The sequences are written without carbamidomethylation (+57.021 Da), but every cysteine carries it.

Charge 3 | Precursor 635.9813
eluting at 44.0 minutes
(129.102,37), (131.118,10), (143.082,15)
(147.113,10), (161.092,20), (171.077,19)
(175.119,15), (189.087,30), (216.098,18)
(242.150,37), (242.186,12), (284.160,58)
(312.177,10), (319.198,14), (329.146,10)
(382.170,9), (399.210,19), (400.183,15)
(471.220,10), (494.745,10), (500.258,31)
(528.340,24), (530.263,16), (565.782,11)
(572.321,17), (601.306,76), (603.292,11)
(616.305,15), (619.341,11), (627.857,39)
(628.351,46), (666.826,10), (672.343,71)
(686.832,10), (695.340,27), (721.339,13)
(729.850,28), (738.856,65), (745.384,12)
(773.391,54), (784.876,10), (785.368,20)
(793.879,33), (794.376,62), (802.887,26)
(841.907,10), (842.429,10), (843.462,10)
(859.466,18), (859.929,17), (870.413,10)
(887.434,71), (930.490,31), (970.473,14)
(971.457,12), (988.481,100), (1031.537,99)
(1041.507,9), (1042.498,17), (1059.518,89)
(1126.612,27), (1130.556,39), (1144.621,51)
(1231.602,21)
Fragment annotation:
y1+ +R	175.119
y2+ +H	312.177
y3+ +S	399.210
y4+ +T	500.258
y5+ +T	601.306
y6+ +A	672.343
y7+ +T	773.391
y8+ +N	887.434
y9+ +T	988.481
y9++	494.745
y10+ +A	1059.518
y10++	530.263
y11+ +A	1130.556
y11++	565.782
y12+ +T	1231.602
y12++	616.305
y13++ +T	666.826
y14++ +G	695.340
y15++ +S	738.856
y16++ +Q	802.887
b2+ +ST	189.087
y8-NH3+	870.413
y9-H2O+	970.473
y9-NH3+	971.457
y10-H2O+	1041.507
y10-NH3+	1042.498
y14-NH3++	686.832
y15-H2O++	729.850
y16-H2O++	793.879
y16-NH3++	794.376
b2-H2O+	171.077
b3-H2O+	284.160
a2+	161.092
int. AA	143.082
int. QS	216.098
int. LQ	242.150
Putative peptide: STLQSGTTAATNTATTSHR, 99%
Elemental formula: C75H128N26O32 | Theoretical neutral mass: 1904.9188 Da | Intensity explained: 66% | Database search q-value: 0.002 | Taxon: Saccharomyces cerevisiae | Measured neutral mass: 1904.922 Da

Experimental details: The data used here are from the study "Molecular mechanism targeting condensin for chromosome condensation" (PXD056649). The material is from Saccharomyces cerevisiae. Experimental condition: material: recombinant full-length Sgo1 with condensin holo-complex; treatment: BS3 crosslinking; extract: gel band, GluC then trypsin digest. Proteolytic enzyme: trypsin. Recorded on Orbitrap Fusion Lumos.